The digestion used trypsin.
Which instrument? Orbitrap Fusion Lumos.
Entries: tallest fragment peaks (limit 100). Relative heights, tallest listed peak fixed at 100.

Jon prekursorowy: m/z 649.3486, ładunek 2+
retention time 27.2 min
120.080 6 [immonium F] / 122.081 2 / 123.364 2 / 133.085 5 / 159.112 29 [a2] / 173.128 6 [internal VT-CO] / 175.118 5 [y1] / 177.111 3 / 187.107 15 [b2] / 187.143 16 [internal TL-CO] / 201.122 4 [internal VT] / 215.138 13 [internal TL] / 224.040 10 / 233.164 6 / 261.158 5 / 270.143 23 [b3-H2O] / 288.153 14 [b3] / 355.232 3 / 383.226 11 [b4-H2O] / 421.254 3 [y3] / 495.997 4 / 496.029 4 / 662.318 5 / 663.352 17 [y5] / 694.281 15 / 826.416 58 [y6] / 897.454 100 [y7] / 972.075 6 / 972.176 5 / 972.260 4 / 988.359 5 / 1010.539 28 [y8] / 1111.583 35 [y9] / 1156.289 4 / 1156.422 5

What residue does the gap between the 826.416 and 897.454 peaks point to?
The step is 71.038; alanine (A) has residue mass 71.037 and matches it.

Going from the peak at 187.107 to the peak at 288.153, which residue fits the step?
Between the peaks lies a gap of 101.046, matching threonine (T), for which the residue mass is 101.048.

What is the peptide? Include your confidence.
#1 SVTLAYNQFVR (confidence 99%)

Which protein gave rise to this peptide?
Glycogen debranching enzyme (SS50377_13803, V6LPQ1), residues 323 to 333.